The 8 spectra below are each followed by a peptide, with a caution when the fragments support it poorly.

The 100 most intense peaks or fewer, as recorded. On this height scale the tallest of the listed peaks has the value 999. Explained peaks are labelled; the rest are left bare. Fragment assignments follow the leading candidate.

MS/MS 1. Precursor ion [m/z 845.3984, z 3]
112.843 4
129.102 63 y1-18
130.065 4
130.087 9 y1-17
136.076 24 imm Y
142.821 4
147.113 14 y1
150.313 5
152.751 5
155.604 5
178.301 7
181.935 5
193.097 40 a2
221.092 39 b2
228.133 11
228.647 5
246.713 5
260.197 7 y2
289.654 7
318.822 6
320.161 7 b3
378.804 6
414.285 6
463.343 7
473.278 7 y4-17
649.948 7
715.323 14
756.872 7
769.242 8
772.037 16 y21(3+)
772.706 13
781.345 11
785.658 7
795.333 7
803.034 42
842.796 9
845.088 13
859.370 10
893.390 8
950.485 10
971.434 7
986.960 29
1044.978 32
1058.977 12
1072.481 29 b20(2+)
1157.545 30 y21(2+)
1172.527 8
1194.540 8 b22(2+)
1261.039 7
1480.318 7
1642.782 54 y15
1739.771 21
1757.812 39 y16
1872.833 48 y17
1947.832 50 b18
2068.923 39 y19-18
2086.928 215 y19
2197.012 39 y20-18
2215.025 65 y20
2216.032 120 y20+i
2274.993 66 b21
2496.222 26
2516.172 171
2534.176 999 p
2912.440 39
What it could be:
1) GYVKDVDDGLQAAEEVGYPVMIK + a calcium ion in place of two protons (+37.947 Da) (site open) | 40%
2) other | 60%

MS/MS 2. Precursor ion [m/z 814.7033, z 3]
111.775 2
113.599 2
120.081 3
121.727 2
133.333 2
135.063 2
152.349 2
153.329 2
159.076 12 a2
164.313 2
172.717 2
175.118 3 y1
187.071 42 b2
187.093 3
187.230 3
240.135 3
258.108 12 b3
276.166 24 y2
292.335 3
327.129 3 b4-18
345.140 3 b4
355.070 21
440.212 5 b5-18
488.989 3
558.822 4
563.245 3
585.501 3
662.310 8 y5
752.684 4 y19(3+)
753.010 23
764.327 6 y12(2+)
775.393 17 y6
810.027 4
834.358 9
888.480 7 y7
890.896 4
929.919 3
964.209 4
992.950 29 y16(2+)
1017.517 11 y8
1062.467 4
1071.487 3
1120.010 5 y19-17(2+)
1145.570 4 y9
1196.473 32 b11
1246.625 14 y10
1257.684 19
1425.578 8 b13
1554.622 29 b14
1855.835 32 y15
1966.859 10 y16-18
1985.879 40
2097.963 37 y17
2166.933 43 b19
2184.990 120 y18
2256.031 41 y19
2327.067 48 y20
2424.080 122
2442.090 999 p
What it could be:
1) DAASLESQLQDTQELLQEETR with a calcium ion in place of two protons (+37.947 Da) (unlocalised) | 90%
Source protein: Myosin-10 (MYH10, P35580)
Taxon: Homo sapiens

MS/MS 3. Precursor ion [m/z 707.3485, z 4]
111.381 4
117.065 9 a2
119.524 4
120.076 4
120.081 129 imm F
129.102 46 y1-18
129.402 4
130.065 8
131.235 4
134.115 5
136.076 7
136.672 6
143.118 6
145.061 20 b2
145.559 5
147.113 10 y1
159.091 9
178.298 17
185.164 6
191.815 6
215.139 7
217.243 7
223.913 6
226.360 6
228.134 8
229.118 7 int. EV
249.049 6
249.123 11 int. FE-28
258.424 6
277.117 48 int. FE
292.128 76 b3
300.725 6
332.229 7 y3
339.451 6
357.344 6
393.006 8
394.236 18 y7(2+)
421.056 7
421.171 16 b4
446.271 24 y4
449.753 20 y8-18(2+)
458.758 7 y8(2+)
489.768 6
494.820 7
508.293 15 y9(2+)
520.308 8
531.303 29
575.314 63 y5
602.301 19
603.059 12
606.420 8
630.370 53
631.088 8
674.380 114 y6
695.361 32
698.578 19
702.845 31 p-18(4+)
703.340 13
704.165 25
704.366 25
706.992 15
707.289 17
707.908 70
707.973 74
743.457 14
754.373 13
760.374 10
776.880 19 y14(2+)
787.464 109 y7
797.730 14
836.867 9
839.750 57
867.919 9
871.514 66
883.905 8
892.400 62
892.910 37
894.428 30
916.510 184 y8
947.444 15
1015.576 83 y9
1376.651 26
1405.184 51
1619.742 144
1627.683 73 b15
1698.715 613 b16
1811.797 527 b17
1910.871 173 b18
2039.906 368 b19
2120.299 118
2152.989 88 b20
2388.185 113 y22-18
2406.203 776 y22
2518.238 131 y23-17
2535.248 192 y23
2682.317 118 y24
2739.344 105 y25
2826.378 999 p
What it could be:
1) SGFEPASLKEEVGEEAIVELVENGKK and a calcium ion in place of two protons (+37.947 Da), position not fixed by the fragments | 90%
Source protein: Myosin-9 (MYH9, P35579)
Taxon: Homo sapiens

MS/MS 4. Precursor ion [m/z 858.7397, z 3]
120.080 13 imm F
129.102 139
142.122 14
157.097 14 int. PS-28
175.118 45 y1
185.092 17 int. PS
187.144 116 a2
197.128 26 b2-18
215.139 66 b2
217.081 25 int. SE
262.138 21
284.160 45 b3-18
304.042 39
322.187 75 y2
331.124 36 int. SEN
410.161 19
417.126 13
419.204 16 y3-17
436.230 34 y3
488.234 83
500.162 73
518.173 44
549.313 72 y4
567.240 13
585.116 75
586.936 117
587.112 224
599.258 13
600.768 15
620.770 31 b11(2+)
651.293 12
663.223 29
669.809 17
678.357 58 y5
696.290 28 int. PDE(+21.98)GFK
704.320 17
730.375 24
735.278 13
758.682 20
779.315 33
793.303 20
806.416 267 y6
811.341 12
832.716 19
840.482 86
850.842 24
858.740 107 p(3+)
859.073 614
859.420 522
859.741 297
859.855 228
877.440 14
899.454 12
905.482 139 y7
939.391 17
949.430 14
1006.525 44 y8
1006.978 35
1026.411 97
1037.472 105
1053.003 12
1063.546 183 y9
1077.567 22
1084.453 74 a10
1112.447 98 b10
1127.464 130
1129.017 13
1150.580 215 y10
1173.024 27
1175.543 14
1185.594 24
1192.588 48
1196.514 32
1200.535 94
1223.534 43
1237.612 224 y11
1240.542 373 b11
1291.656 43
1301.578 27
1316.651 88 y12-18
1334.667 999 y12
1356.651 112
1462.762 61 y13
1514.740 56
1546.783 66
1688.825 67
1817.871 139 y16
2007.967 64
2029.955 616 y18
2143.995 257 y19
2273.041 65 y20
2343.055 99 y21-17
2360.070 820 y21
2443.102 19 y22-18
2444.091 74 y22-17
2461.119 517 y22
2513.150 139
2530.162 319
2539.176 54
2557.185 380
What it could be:
1) ITSENPDEGFKPSSGTVQELNFR with a sodium ion in place of a proton (+21.982 Da); the site is not settled | 90%

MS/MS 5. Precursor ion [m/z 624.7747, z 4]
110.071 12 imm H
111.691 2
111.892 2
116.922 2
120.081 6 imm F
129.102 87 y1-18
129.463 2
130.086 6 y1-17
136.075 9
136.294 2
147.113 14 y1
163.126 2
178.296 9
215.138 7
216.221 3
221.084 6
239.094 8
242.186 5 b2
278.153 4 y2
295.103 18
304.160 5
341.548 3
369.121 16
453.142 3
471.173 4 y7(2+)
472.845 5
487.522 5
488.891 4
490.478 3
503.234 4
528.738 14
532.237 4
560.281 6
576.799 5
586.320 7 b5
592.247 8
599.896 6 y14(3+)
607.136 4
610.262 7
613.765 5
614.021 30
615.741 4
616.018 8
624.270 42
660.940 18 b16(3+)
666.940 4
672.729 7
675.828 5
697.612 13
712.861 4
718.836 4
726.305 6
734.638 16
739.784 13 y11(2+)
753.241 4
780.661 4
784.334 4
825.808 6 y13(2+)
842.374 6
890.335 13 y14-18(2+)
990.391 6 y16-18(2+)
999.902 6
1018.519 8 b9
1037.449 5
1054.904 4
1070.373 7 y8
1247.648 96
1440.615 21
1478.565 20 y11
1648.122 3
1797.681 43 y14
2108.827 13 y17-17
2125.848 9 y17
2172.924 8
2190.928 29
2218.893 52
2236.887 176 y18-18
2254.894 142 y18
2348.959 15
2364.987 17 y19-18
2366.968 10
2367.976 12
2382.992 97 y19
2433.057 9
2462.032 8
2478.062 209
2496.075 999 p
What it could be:
1) LKEQSIFGDHRDEEEETHMK with a calcium ion in place of two protons (+37.947 Da); the site is not settled | 40%
2) other | 60%

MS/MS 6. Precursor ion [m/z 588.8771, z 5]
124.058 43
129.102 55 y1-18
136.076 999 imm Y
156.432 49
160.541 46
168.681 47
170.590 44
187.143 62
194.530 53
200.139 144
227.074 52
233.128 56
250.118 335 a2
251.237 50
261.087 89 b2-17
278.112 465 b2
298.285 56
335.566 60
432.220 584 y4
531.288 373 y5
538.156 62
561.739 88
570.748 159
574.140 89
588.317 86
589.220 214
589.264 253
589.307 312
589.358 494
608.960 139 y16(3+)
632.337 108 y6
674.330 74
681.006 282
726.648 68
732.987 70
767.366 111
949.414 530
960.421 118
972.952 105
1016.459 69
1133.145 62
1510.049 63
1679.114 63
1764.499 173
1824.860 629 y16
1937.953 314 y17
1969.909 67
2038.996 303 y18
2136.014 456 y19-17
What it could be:
1) NYSPYYNTIDDLKDQIVDLTVGNNK with a calcium ion in place of two protons (+37.947 Da) (unlocalised) | 40%
2) other | 60%

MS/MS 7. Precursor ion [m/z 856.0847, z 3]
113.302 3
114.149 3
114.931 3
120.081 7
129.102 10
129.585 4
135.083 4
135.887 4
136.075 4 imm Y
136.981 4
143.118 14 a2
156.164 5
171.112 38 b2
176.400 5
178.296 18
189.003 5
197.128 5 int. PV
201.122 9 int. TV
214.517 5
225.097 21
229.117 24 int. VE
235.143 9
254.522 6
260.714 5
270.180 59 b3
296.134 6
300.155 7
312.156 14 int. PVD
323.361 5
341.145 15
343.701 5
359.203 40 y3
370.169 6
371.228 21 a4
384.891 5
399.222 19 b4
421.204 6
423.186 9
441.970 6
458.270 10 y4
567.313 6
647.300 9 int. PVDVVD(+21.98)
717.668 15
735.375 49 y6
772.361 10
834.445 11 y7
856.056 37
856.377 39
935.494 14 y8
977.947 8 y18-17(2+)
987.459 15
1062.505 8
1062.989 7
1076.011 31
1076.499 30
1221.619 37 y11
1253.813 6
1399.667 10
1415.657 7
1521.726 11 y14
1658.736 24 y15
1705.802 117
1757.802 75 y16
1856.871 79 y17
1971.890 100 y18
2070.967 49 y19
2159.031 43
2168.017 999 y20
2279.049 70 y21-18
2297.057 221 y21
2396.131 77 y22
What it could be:
1) GLVEPVDVVDNADGTQTVNYVPSR plus a sodium ion in place of a proton (+21.982 Da), site not determined | 90%
Source protein: Filamin-A (FLNA, P21333)
Taxon: Homo sapiens

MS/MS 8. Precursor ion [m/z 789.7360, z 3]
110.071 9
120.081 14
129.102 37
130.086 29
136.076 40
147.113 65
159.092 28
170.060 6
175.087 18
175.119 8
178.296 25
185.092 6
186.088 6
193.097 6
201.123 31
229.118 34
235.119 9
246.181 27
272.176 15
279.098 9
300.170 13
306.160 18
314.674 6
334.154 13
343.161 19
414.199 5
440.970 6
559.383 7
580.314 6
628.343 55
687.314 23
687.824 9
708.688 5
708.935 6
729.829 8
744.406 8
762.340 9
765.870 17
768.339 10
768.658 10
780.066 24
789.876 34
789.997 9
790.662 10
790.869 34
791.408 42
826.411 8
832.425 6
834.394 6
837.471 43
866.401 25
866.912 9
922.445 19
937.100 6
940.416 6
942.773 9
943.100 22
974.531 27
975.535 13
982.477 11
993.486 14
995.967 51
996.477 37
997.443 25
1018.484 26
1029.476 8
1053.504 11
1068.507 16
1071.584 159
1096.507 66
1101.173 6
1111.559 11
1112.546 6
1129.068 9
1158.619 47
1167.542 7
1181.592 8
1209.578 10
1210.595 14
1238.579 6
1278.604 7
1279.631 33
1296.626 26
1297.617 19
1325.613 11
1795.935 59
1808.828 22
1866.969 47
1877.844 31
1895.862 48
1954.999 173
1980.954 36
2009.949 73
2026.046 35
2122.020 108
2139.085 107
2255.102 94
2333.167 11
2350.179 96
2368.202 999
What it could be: unassigned

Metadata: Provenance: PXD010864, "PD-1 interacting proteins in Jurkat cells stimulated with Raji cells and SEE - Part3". Sampled organism(s): Homo sapiens. Affinity purification-mass spectrometry of Twin-Strep-tagged PD-1 expressed in Jurkat T cells to define the PD-1 interactome after contact with Raji B cells, with or without PD-L1 and the superantigen SEE. Cells were lysed before or 2 and 5 min after contact, with untagged PD-1 Jurkat cells as specificity controls, in three biological replicates. The runs here are peak lists from data-dependent runs used for spectral library building. Enzyme: trypsin. The mass spectrometer was Orbitrap Fusion Lumos. Charge deconvolution was applied to those fragments whose charge was readable.